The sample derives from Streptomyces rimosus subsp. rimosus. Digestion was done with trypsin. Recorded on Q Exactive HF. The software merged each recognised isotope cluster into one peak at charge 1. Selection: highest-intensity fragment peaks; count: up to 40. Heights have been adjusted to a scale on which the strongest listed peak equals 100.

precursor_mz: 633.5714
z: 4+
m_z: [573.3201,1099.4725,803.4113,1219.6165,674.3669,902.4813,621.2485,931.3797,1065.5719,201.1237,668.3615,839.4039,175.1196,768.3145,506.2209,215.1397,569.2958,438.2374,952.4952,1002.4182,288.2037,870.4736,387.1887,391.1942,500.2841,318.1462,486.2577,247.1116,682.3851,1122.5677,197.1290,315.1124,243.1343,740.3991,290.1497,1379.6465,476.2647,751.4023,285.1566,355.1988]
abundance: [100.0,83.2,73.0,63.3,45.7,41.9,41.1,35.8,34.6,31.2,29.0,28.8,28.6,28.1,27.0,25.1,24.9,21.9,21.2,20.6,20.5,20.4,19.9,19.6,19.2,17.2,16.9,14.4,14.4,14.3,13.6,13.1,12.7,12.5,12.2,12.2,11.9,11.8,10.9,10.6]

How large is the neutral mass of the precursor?
2530.256 Da, where the mass equals 4 times (m/z − 1.00728).

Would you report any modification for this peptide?
Yes, it carries carbamidomethylation on C13.

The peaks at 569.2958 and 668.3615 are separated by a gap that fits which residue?
The gap comes to 99.0657. The residue that fits is valine (V), residue mass 99.0684.

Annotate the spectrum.
175.12,y1
201.12,int VT
215.14,a2
243.13,b2
285.16,int VNA
315.11,int C[Carbamidomethyl]PG
318.15,int PGY
355.20,int PTGV
476.26,y4
569.30,b6
573.32,y5
668.36,b7
674.37,y6
751.40,b8-H2O
803.41,y7
902.48,y8
1122.57,y10
1219.62,y11
1379.65,y12

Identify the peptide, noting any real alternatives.
ELAPTGVTVNAVC[Carbamidomethyl]PGYVETPMAVR
Certainty: 99%
Could also be: none in contention

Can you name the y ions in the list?
y1, y4, y5, y6, y7, y8, y10, y11 and y12.

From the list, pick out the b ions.
b2, b6 and b7.

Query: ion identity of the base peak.
Ion y5 is the peak at m/z 573.3201: the last 5 residues (PMAVR), charge 1+.

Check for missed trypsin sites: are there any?
None present.